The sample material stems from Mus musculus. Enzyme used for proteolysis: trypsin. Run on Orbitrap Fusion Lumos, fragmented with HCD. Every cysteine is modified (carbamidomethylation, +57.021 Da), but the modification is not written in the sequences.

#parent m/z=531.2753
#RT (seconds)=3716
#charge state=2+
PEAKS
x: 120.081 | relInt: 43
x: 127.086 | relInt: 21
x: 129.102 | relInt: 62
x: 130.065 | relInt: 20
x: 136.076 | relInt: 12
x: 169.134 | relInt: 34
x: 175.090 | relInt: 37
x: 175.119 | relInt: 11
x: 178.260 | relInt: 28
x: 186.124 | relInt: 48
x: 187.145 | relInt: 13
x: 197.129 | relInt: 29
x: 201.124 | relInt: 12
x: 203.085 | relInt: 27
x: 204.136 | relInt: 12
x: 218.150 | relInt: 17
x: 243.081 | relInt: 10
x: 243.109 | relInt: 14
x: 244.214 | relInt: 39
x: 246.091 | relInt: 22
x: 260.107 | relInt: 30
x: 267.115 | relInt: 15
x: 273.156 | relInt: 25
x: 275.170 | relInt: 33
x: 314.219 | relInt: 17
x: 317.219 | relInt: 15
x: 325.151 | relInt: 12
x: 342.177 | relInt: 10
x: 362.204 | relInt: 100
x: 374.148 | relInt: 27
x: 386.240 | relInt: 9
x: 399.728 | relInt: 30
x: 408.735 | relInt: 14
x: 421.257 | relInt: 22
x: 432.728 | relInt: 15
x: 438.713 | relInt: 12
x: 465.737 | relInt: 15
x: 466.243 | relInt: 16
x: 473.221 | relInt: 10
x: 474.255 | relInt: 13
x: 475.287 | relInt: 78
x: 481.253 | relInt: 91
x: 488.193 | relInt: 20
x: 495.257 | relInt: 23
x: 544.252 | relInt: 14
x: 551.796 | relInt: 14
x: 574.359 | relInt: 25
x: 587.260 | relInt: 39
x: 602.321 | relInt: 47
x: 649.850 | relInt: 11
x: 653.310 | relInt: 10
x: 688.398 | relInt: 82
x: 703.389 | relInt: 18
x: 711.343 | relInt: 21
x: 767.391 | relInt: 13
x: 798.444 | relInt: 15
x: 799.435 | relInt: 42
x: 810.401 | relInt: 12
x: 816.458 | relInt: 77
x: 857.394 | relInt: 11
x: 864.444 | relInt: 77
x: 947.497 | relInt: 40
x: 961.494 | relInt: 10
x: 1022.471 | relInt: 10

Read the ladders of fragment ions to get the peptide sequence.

Neutral mass 1060.536 Da (precursor m/z 531.2753, 2+).

y series from the C-terminal end, starting value H2O + H+ (19.018):
y2 218.150: +199.132 = a gap that may be A + K (this step gives no order)
y3 275.170: +57.020 = G
y4 362.204: +87.034 = S
y5 475.287: +113.083 = L/I
y6 574.359: +99.072 = V
y7 688.398: +114.039 = N
y8 816.458: +128.060 = Q
y9 947.497: +131.039 = M
Delta mass, final y ion to intact peptide (MH+): 114.05 = tentatively N, or G + G

We read the b series from the N-terminus, starting from a proton (1.007):
b2 246.091: +245.084 = a gap that may be M + N (this step gives no order)
b3 374.148: +128.057 = Q
b4 488.193: +114.045 = N
b5 587.260: +99.067 = V

Partial sequence: [gap 114.05]MQNVLSG[gap 199.132]. Leu and Ile weigh the same, so both are written L.

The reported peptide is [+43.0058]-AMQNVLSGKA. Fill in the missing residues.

The gap of 114.05 is [+43.0058]-A, calculated 114.043.
The gap of 199.132 is KA, calculated 199.132.
Its calculated mass is 1060.534 Da, and the precursor gives 1060.536.

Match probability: 85%
Assigned peaks:
218.150 y2
275.170 y3
362.204 y4
475.287 y5
574.359 y6
688.398 y7
816.458 y8
408.735 y8^2+
947.497 y9
474.255 y9^2+
246.091 b2
374.148 b3
488.193 b4
587.260 b5
201.124 y2-NH3
798.444 y8-H2O
799.435 y8-NH3
399.728 y8-H2O^2+
465.737 y9-NH3^2+
186.124 int. GK
243.109 int. QN
260.107 int. MQ
273.156 int. SGK
342.177 int. QNV
386.240 int. LSGK
473.221 int. MQNV
466.243 y9-NH3^2+ M+1